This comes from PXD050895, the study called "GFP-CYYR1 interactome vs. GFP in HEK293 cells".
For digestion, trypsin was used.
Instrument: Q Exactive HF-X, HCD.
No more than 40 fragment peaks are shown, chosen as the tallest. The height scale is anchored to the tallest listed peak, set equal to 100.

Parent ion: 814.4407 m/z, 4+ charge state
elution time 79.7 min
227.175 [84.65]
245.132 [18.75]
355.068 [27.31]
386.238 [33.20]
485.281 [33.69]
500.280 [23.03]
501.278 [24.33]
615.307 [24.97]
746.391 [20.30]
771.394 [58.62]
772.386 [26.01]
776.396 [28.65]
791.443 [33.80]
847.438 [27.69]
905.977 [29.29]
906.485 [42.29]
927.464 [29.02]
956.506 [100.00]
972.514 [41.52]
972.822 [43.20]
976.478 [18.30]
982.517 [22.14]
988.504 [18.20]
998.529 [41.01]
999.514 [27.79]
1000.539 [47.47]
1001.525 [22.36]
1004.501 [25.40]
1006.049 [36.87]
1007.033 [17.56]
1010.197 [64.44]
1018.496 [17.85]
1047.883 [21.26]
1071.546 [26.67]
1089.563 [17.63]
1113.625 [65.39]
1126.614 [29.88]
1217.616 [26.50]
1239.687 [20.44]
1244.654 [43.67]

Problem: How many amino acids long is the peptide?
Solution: Peptide length = 32 residues.

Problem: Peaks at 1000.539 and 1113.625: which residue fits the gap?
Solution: Gap of 113.086 observed, consistent with residue mass 113.084 for leucine or isoleucine (L/I).

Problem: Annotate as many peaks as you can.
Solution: {"227.175": "b2", "245.132": "int LM", "386.238": "y4", "485.281": "y14+++", "500.280": "y5", "615.307": "y6", "771.394": "y8", "791.443": "y16++", "905.977": "y18++", "906.485": "y18++ 13C", "956.506": "y19++", "972.514": "y29+++", "982.517": "b10-H2O", "998.529": "y10", "999.514": "b20-H2O++", "1000.539": "b10", "1006.049": "y20++", "1010.197": "y30+++", "1047.883": "y31+++", "1071.546": "y21++", "1113.625": "b11", "1126.614": "y11", "1239.687": "y12", "1244.654": "b12"}

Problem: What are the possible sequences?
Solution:
  ILLSSGRDASLMVTNDGATILKNIGVDNPAAK | 0.99

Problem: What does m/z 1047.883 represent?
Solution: m/z 1047.883 is labelled y31+++, which refers to the last 31 residues (LLSSGRDASLMVTNDGATILKNIGVDNPAAK), charge 3+.

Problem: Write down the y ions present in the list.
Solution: y4, y5, y6, y8, y10, y11, y12, y14, y16, y18, y19, y20, y21, y29, y30 and y31.